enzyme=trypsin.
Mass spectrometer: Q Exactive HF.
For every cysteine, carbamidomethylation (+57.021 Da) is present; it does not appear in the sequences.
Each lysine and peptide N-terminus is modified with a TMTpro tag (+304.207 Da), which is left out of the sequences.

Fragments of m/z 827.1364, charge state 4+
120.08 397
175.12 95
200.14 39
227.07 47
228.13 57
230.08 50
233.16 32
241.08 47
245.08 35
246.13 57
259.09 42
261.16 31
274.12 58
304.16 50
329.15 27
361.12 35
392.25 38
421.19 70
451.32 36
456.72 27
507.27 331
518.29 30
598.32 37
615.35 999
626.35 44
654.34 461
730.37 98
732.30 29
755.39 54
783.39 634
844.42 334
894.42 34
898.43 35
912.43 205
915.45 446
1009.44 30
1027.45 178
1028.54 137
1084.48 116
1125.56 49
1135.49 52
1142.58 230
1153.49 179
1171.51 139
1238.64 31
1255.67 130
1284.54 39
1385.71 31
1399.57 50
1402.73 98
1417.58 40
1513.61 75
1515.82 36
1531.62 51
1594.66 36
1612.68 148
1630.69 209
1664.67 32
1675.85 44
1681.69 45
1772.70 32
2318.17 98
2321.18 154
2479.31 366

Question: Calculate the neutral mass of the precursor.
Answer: 3304.516 Da, the result of (m/z minus 1.00728) times 4.

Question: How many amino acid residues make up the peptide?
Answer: Its length is 26 residues.

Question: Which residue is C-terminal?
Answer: R (arginine).

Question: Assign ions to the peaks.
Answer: 175.12: y1 +R; 304.16: y2 +E; 518.29: y4 +TI; 615.35: y5 +P; 730.37: y6 +D; 844.42: y7 +N; 915.45: y8 +A; 1028.54: y9 +L; 1142.58: y10 +N; 1255.67: y11 +L; 1402.73: y12 +F; 1515.82: y13 +L; 1675.85: y14 +C; 392.25: b1 +S; 507.27: b2 +D; 654.34: b3 +F; 783.39: b4 +E; 912.43: b5 +E; 1027.45: b6 +N[+0.9840]; 1084.48: b7 +G; 1171.51: b8 +S; 1417.58: b10 +MD; 1531.62: b11 +N; 1630.69: b12 +V; 598.32: y5-NH3; 898.43: y8-NH3; 1125.56: y10-NH3; 1238.64: y11-NH3; 1385.71: y12-NH3; 894.42: b5-H2O; 1009.44: b6-H2O; 1153.49: b8-H2O; 1284.54: b9-H2O; 1399.57: b10-H2O; 1513.61: b11-H2O; 1612.68: b12-H2O; 1772.70: b13-H2O; 626.35: a3; 755.39: a4; 200.14: int. LN-CO; 227.07: int. EN[+0.9840]-H2O; 228.13: int. LN; 230.08: int. DN; 233.16: int. LF-CO; 245.08: int. EN[+0.9840]; 246.13: int. CL-CO; 261.16: int. LF; 274.12: int. CL; 329.15: int. DNV; 361.12: int. MDN; 421.19: int. CLF; 120.08: immonium F

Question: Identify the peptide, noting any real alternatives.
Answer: SDFEEN[+0.9840]GSMDNVCLFLNLANDPTIER, firm, 99%